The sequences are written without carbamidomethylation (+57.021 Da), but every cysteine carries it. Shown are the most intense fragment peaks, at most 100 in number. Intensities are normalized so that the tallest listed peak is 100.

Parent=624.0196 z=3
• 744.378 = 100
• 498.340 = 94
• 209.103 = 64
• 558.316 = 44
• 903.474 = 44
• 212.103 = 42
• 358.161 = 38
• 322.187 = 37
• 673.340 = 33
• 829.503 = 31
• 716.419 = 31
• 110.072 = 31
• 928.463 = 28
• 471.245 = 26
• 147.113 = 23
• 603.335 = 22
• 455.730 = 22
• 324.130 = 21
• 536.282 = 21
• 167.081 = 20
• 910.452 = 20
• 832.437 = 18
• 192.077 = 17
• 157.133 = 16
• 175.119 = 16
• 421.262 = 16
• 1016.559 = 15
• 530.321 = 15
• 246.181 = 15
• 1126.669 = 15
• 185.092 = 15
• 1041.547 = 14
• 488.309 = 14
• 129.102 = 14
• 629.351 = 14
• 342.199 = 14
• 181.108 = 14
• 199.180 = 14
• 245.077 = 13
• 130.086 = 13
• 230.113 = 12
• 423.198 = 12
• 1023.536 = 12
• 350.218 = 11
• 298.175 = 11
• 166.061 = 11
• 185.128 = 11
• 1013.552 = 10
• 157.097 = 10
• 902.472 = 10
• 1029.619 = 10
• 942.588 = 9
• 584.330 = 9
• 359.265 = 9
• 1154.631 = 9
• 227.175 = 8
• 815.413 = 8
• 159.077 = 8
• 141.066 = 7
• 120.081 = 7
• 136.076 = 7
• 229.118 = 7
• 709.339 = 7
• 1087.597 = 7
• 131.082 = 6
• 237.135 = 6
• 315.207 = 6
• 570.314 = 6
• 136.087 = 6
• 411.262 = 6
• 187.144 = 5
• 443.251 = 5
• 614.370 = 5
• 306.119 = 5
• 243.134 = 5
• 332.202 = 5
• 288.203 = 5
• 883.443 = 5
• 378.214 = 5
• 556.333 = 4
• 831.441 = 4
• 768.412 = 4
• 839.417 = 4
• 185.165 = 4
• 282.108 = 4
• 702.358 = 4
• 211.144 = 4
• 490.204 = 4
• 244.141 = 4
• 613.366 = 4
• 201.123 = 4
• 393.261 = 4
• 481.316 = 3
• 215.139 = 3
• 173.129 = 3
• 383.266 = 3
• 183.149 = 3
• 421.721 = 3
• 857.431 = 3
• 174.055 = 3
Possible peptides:
1. AHLVHADPSILVDELIK	98%
Elemental formula: C85H140N22O25 | Monoisotopic mass: 1869.0360 Da | Error: +0.5 ppm | From protein: SFRICE_003410 (SFRICE_003410, A0A2H1V474) | Location: 128-144 | Protein's organism: Spodoptera frugiperda | Precursor neutral mass: 1869.037 Da | Residues whose order the peaks leave open: A1-H2, V4-H5, V12-E14
Peaks accounted for:
110.07	H immonium
129.10	y1-H2O
130.09	y1-NH3
147.11	y1
181.11	a2
187.14	y3^2+
209.10	b2
298.18	int(PSI)
322.19	b3
324.13	int(HAD)
350.22	int(HLV)
358.16	int(DEL)
411.26	int(PSIL)
423.20	int(VHAD)
455.73	b9-H2O^2+
471.25	int(DELI)
530.32	a5
558.32	b5
629.35	b6
716.42	y6
744.38	b7
829.50	y7
910.45	b9-H2O
928.46	b9
942.59	y8
1013.55	a10
1023.54	b10-H2O
1029.62	y9
1041.55	b10
1126.67	y10
1154.63	b11

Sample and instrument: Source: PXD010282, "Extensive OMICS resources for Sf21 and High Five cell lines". Organisms in this study: Spodoptera frugiperda and Trichoplusia ni. Protease: trypsin. Processing: isotope clusters collapsed and converted to charge 1; other peaks left as measured.